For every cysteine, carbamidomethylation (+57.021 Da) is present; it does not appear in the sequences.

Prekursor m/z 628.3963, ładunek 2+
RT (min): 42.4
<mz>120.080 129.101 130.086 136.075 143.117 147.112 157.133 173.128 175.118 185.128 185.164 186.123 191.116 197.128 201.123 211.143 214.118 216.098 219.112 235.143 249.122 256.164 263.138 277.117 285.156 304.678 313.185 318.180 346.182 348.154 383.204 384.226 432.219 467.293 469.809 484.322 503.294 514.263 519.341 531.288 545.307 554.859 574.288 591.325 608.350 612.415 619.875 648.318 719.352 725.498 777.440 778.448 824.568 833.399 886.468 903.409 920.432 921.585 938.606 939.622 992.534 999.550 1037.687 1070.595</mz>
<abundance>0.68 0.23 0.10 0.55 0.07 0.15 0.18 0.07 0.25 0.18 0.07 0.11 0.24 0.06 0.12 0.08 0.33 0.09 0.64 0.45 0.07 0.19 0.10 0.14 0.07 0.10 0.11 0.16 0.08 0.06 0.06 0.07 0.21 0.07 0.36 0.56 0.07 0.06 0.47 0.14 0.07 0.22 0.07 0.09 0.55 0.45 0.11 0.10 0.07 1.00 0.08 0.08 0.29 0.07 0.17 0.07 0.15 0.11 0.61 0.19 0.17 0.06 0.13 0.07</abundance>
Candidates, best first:
1) FAVNVIKPLVR, probability 99%
Modified residues: none
Error: -2.5 ppm
Backbone bonds with an ion: 8 of 10
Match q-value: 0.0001
Observed mass: 1254.778 Da
Residues the ladder does not order: P8-V10
What each peak is:
  120.080 imm(F)
  175.118 y1+
  186.123 internal VN-CO
  191.116 a2+
  211.143 internal PL
  214.118 internal VN
  219.112 b2+
  285.156 internal AVN
  313.185 internal VNV
  318.180 b3+
  432.219 b4+
  467.293 y4-NH3+
  469.809 y8++
  484.322 y4+
  503.294 a5+
  514.263 b5-NH3+
  519.341 y9++
  531.288 b5+
  554.859 y10++
  612.415 y5+
  619.875 parent-NH3++
  725.498 y6+
  824.568 y7+
  921.585 y8-NH3+
  938.606 y8+

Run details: The origin of the sample is Caenorhabditis elegans. Experimental condition: material: embryos; treatment: heat stress (26 °C); extract: GFP-Trap immunoprecipitation. Cleavage enzyme: trypsin. Instrument used: Orbitrap Exploris 480. Fragmentation used: HCD.